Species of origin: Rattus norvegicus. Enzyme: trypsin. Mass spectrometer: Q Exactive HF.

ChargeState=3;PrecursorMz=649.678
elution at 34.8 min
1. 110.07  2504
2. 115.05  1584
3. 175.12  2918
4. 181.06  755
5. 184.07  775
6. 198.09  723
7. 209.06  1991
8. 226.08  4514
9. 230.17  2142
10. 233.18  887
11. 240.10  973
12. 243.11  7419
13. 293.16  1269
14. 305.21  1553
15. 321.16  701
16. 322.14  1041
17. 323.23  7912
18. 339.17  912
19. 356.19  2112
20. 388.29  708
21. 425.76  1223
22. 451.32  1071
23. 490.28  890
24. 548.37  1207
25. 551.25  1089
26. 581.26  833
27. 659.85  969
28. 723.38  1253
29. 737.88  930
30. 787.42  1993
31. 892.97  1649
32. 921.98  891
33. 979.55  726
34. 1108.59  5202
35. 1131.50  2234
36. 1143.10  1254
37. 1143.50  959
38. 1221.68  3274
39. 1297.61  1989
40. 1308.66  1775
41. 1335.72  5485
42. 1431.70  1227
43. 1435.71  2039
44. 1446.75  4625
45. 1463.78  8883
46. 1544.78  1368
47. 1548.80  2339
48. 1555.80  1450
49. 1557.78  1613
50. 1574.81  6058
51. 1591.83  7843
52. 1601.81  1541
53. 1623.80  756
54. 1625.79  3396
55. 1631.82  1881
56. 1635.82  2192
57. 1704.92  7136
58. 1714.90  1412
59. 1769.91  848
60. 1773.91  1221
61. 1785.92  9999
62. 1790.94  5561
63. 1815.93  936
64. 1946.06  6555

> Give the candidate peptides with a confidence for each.
NQLQQNIEENK(tmtpro)ER - high

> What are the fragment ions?
175.12 -> y1+; 425.76 -> y4++; 979.55 -> y5+; 490.28 -> y5++; 1108.59 -> y6+; 1221.68 -> y7+; 1335.72 -> y8+; 1463.78 -> y9+; 1591.83 -> y10+; 1704.92 -> y11+; 243.11 -> b2+; 356.19 -> b3+; 659.85 -> y8-NH3++; 1446.75 -> y9-NH3+; 723.38 -> y9-H2O++; 1574.81 -> y10-NH3+; 787.42 -> y10-H2O++; 226.08 -> b2-NH3+; 339.17 -> b3-NH3+; 305.21 -> tag ion

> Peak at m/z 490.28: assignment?
Peak at m/z 490.28, assigned y5++: the last 5 residues (ENKER), charge 2+.

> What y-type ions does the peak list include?
y1, y4, y5, y6, y7, y8, y9, y10 and y11.